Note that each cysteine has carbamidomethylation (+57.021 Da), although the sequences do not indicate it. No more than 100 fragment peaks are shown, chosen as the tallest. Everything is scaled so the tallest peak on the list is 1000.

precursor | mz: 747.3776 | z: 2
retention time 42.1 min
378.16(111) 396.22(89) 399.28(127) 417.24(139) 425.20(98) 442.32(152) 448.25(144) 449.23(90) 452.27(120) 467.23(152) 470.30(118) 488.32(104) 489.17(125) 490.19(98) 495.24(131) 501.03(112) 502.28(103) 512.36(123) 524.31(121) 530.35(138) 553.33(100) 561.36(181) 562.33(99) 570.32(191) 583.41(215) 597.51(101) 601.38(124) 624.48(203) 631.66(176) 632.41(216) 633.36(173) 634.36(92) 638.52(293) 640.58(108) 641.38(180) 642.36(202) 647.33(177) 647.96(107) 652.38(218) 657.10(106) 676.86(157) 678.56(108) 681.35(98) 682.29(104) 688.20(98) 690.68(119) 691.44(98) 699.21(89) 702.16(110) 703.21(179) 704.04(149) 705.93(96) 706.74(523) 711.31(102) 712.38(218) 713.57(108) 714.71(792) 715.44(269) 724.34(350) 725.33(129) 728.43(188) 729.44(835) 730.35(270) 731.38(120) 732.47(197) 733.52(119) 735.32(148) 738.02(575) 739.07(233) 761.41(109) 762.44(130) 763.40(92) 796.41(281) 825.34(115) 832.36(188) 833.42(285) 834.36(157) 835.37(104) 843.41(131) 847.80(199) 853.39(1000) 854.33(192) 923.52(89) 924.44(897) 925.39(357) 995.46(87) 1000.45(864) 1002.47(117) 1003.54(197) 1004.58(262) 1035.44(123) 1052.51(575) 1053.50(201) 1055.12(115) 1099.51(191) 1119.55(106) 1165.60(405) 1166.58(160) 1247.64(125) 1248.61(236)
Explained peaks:
ion	m/z
b4-NH3	425.20
b4	442.32
b5-NH3	553.33
y5	561.36
b5	570.32
b6	641.38
y6	724.34
y6 isotope	725.33
prec-H2O++	738.02
y7	853.39
y7 isotope	854.33
y8	924.44
y8 isotope	925.39
y9-NH3	1035.44
y9	1052.51
y9 isotope	1053.50
y10	1165.60
y10 isotope	1166.58
Rank 1: ISQLQAEYDEVAK
Match probability: 99%
Other candidates: n/a
Chemical formula: C65H104N16O24
Theoretical neutral mass: 1492.7409 Da
Precursor mass error: -0.2 ppm
Share of listed intensity explained: 29%

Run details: The analysed material came from Chlamydomonas reinhardtii. Experimental condition: run type: fraction series; material: whole cells; fraction: 50. Digest: trypsin. Fragmentation method: CID. Low-resolution MS/MS; allow 0.5 m/z on fragment masses.